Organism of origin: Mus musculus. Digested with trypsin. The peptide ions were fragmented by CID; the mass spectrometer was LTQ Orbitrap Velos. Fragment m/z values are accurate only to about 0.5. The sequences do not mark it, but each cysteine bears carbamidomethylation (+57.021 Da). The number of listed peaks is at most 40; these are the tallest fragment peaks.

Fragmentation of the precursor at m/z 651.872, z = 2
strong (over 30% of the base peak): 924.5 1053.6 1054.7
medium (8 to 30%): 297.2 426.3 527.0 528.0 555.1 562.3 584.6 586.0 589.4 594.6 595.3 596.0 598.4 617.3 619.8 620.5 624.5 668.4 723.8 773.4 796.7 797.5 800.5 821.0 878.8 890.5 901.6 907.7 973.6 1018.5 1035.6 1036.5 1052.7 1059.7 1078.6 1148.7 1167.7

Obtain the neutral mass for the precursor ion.
Neutral mass = 2 × (m/z − 1.00728) = 1301.729 Da.

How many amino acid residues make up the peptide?
Peptide length = 11 residues.

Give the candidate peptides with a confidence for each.
LK[Label:13C(6)15N(2)]EQQLEEAAK[Label:13C(6)15N(2)]
Conf.: 99%

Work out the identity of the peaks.
297.2: y3 | 426.3: y4 | 617.3: b5-H2O | 668.4: y6 | 924.5: y8 | 1053.6: y9 | 1054.7: y9 isotope | 1148.7: b10

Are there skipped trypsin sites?
No, none.